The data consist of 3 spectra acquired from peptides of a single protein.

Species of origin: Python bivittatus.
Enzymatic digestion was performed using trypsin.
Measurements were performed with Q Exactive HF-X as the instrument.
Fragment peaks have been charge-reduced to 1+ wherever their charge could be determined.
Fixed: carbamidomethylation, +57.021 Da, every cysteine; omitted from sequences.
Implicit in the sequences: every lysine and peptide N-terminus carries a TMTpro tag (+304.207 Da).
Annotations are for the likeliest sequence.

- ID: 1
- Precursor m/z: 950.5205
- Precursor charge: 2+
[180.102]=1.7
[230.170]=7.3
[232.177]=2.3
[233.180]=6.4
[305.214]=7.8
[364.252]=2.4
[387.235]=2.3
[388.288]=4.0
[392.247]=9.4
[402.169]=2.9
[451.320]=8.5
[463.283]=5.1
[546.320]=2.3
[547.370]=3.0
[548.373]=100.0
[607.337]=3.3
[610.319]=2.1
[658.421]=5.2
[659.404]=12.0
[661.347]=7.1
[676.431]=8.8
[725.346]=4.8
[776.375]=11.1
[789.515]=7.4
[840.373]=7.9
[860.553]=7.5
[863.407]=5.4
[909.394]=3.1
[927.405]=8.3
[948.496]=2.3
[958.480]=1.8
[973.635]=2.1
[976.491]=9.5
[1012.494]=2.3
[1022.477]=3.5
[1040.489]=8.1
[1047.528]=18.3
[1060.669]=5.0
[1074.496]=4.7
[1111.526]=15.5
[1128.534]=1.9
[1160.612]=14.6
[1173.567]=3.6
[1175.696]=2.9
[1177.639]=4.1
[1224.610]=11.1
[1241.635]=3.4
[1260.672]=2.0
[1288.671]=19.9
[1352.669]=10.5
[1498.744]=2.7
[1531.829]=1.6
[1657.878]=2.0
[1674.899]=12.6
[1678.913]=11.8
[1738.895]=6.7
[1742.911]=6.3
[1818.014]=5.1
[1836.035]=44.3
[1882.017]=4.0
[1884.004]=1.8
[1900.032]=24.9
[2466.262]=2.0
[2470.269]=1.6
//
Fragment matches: 548.373 -> y2, 1900.032 -> parent, 1288.671 -> b10-64, 1047.528 -> b8-64, 1111.526 -> b8, 1160.612 -> b9-64, 659.404 -> y3-17, 1224.610 -> b9, 776.375 -> b5-64, 1352.669 -> b10, 976.491 -> b7-64, 392.247 -> b1, 676.431 -> y3, 451.320 -> y1, 927.405 -> b6, 1040.489 -> b7, 840.373 -> b5, 305.214 -> cleaved tag, 860.553 -> y5, 789.515 -> y4, 661.347 -> b4-64, 863.407 -> b6-64, 658.421 -> y3-18, 463.283 -> b2, 1060.669 -> y7, 725.346 -> b4, 1022.477 -> b7-18, 909.394 -> b6-18, 1175.696 -> y8, 364.252 -> a1, 1012.494 -> a7, 546.320 -> b3-64, 973.635 -> y6, 610.319 -> b3
Top candidate: SAM[Oxidation]DDSLALQPK, 99%

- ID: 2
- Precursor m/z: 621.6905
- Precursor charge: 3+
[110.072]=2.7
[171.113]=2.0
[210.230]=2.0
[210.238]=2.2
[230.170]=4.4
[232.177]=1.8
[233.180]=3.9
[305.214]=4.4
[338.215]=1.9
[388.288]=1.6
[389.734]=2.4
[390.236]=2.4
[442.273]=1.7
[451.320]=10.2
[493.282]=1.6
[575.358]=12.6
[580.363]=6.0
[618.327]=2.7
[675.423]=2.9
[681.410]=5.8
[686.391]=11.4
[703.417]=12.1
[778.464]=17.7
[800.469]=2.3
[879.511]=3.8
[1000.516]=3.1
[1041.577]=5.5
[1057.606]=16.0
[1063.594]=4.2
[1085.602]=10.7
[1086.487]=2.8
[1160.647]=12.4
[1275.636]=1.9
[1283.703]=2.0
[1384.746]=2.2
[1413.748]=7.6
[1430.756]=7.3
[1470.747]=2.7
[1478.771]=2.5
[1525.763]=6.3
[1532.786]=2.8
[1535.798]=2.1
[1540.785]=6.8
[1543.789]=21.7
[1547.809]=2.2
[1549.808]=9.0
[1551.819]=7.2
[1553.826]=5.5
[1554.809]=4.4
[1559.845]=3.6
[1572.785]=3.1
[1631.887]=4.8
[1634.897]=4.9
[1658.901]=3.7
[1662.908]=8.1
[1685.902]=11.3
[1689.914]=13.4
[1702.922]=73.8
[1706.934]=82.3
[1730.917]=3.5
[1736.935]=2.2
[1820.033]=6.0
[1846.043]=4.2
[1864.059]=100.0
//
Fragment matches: 778.464 -> y4, 1057.606 -> a7, 575.358 -> b2, 1160.647 -> y8, 703.417 -> b3, 686.391 -> b3-17, 1085.602 -> b7, 451.320 -> y1, 580.363 -> y2, 681.410 -> y3, 305.214 -> cleaved tag, 1063.594 -> y7, 879.511 -> y5, 675.423 -> a3, 390.236 -> y4^2+i, 389.734 -> y4^2, 800.469 -> b4, 1283.703 -> b9
Top candidate: NRQPPSTPTEK, 99%

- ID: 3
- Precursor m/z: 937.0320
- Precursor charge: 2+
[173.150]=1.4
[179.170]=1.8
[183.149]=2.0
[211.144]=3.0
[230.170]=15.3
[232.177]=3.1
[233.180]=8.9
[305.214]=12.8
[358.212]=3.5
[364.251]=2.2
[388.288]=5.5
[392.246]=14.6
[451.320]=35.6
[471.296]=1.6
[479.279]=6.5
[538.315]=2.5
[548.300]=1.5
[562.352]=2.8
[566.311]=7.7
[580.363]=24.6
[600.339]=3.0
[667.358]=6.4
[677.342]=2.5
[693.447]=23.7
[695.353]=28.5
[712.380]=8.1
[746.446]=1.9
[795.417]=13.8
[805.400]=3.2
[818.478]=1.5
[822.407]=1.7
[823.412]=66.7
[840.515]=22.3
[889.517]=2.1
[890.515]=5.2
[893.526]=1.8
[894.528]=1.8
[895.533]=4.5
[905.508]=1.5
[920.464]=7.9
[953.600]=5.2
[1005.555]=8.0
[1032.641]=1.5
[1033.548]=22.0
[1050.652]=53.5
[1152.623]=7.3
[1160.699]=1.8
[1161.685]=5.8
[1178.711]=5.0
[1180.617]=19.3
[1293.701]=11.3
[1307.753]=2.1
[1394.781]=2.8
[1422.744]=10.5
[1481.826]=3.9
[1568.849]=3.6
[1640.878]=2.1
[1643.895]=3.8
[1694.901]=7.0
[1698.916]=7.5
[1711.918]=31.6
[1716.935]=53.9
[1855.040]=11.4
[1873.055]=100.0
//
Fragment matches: 1873.055 -> parent, 823.412 -> b5, 1050.652 -> y6, 451.320 -> y1, 695.353 -> b4, 580.363 -> y2, 693.447 -> y3, 840.515 -> y4, 1033.548 -> b7, 1180.617 -> b8, 392.246 -> b1, 795.417 -> a5, 305.214 -> cleaved tag, 1293.701 -> b9, 1422.744 -> b10, 1005.555 -> a7, 920.464 -> b6, 566.311 -> b3, 1152.623 -> a8, 479.279 -> b2, 667.358 -> a4, 1161.685 -> y7-17, 953.600 -> y5, 1178.711 -> y7, 1481.826 -> y10, 358.212 -> int. PLF, 805.400 -> b5-18, 600.339 -> int. PLFLE, 211.144 -> int. PL, 562.352 -> y2-18, 1394.781 -> y9, 538.315 -> a3, 677.342 -> b4-18, 364.251 -> a1, 1307.753 -> y8, 183.149 -> int. PL-28, 1160.699 -> y7-18, 471.296 -> int. PLFL, 1032.641 -> y6-18, 548.300 -> b3-18
Top candidate: SSSEQPLFLEK, 99%

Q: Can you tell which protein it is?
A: Microtubule-associated protein (MAP4, A0A9F5IVT9).